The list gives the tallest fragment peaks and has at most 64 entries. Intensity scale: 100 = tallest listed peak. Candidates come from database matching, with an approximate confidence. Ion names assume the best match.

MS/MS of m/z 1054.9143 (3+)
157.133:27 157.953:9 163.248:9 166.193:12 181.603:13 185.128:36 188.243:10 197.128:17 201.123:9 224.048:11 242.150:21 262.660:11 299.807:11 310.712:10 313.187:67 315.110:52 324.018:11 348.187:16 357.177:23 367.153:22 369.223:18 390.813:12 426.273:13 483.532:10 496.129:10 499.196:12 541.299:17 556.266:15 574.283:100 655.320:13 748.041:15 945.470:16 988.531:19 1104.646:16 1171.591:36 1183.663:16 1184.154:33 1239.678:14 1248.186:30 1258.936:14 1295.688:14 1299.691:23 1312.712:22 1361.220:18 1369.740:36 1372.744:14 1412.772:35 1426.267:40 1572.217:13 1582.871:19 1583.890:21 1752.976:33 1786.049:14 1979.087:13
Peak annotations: 348.187 y3 +SNK, 574.283 y5 +PE, 1171.591 y10, 1299.691 y11 +K, 1412.772 y12 +L, 1582.871 y14 +AV, 1752.976 y16 +GL, 1183.663 y22^2, 185.128 b2 +AL, 313.187 b3 +Q, 426.273 b4 +L, 541.299 b5 +D, 556.266 y5-H2O, 157.133 a2, 242.150 int GAL, 357.177 int QLD, 1184.154 y22^2+i
Rank 1: ALQLDQQC[Carbamidomethyl]VGALIGLAVLKLNQLEPESNK 90%
Formula: C138H236N38O44S; Theoretical neutral mass: 3161.7118 Da; Share of listed intensity explained: 47%; Bond coverage: 12 of 28; Protein match: Ctr9, isoform A (Ctr9, Q7K0X3); Residues: 224-252; Precursor neutral mass: 3161.721 Da; Order taken from the database: A1-L2, C8-I13, G14-L15, A16-V17, L20-E24, P25-E26, S27-K29

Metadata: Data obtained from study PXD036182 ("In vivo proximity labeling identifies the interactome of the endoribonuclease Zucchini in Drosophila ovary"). The sample material stems from Drosophila melanogaster. Sample conditions: material: ovary; extract: streptavidin-enriched biotinylated peptides. Digestion: trypsin. Acquired on Orbitrap Eclipse with HCD.